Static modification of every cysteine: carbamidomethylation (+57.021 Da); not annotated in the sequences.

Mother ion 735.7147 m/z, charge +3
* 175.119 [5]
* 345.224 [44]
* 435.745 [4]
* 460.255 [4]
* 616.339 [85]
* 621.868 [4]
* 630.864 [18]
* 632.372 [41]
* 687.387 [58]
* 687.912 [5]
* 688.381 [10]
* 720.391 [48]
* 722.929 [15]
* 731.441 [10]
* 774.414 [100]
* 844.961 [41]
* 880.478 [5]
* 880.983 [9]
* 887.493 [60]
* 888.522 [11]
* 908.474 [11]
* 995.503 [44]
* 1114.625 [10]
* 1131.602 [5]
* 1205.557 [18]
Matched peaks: y1 175.119, y3 345.224, y4 460.255, y6 616.339, y7 687.387, y8 774.414, y9 887.493, y12 1114.625, b14 1205.557
Proposed peptide: GLFPAGEGAGYAGGILSAGVDGIR, probability 0.90
Modifications: none
Calculated monoisotopic mass: 2204.1226 Da
Matched intensity: 58%
Bonds covered: 9 of 23
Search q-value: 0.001
Protein's organism: Pseudomonas putida

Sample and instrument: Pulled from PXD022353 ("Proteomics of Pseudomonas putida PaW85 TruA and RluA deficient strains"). Organism: Pseudomonas putida KT2440. Sample conditions: strain: PaW85 (KT2440 isogenic); material: whole cells; genotype: rluA deletion; medium: M9 glucose + casamino acids; time: mid-log phase. Enzyme used for proteolysis: trypsin. Run on LTQ Orbitrap XL.